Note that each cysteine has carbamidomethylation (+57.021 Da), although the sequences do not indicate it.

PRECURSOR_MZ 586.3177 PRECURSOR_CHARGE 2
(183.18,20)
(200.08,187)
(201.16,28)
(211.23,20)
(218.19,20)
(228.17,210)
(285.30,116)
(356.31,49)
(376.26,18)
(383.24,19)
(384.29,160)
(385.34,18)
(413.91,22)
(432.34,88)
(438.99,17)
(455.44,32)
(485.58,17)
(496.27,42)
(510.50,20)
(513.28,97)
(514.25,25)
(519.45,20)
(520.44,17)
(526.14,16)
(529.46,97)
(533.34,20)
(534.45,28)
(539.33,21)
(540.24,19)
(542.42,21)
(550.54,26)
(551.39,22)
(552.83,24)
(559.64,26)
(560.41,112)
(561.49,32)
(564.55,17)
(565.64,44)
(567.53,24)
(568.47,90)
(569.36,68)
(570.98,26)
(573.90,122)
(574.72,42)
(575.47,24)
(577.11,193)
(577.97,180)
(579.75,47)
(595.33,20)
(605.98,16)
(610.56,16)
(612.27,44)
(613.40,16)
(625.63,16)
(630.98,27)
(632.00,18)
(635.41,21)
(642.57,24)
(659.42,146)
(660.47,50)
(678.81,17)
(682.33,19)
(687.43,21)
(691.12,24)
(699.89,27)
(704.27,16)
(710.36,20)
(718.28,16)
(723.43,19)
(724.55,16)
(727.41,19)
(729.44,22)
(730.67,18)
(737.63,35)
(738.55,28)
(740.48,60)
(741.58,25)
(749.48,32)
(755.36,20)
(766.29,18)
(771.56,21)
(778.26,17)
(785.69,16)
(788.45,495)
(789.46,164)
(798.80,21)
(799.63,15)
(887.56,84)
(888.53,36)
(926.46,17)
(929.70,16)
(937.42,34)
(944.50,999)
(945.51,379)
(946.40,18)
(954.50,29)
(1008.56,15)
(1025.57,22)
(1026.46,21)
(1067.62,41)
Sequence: NIGVEVQDVAK - 99%
PTMs: none
Elemental formula: C50H86N14O18
Calculated mass: 1170.6245 Da
Precursor error: -3.1 ppm
Intensity explained: 65%
Cleavages seen: 9 of 10
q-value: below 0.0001
Precursor neutral mass: 1170.621 Da
Order taken from the database: D8-V9
Ion assignments:
- 200.08: a(2) or y(2)-H2O
- 211.23: b(2)-NH3
- 218.19: y(2)
- 228.17: b(2)
- 285.30: b(3)
- 356.31: a(4)
- 384.29: b(4)
- 385.34: b(4)+i
- 432.34: y(4)
- 496.27: b(5)-NH3
- 513.28: b(5)
- 514.25: b(5)+i
- 529.46: y(10)^2
- 542.42: y(5)-H2O
- 560.41: y(5)
- 561.49: y(5)+i
- 595.33: b(6)-NH3
- 659.42: y(6)
- 660.47: y(6)+i
- 740.48: b(7)
- 741.58: b(7)+i
- 788.45: y(7)
- 789.46: y(7)+i
- 887.56: y(8)
- 888.53: y(8)+i
- 937.42: b(9)-NH3
- 944.50: y(9)
- 945.51: y(9)+i
- 954.50: b(9)
- 1025.57: b(10)

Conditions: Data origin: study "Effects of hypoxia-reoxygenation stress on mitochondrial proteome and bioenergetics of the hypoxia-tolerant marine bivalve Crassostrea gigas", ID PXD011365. This one is from Magallana gigas. Recorded for this sample: material: gill mitochondria; extract: phosphoprotein-enriched mitochondrial proteins. Proteins were cut into peptides with trypsin. The fragment scans are low resolution (about ±0.5 m/z).